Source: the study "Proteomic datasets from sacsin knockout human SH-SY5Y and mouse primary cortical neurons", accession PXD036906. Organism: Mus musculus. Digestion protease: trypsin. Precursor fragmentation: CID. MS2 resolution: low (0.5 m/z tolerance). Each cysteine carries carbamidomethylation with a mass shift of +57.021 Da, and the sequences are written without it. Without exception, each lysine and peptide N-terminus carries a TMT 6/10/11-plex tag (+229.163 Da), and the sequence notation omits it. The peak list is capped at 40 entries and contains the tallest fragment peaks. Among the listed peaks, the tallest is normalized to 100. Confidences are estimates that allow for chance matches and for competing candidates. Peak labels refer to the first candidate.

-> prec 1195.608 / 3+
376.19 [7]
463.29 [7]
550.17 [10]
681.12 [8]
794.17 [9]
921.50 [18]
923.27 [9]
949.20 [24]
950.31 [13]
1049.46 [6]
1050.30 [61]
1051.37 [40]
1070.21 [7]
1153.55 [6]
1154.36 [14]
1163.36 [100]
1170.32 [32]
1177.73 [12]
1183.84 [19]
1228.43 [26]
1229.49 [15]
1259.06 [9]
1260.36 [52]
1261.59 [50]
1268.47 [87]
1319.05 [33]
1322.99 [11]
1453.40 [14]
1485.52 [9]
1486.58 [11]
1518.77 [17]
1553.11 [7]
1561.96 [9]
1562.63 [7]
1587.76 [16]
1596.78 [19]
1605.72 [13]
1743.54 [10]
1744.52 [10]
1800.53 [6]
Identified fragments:
- y1+ +K, 376.19
- y2+ +S, 463.29
- y3+ +S, 550.17
- y4+ +M, 681.12
- y5+ +L, 794.17
- y6+ +E, 923.27
- y9+ +GTF, 1228.43
- y12+ +GTV, 1485.52
- y16++, 921.50
- y20++, 1163.36
- y22++ +PL, 1268.47
- y23++ +T, 1319.05
- b9+, 1260.36
- b11+ +PE, 1486.58
- b13+ +QE, 1743.54
- b14+ +G, 1800.53
- b27++, 1561.96
- y8-H2O+, 1153.55
- y22-H2O++, 1259.06
- b6+ or b15++, 949.20
- b7+ or b17++, 1050.30
- b20-H2O++ or b20-NH3++, 1170.32
- b23-H2O++ or b23-NH3++, 1322.99
- y9+ 13C, 1229.49
- b13+ 13C, 1744.52
Plausible peptides: {"EQFDSLTPLPEQEGPTTGTVGTFELMSSK": 0.99}
Modifications: only the fixed ones
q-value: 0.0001
Protein match: Rap guanine nucleotide exchange factor 4 (Rapgef4, Q9EQZ6)
Organism: Mus musculus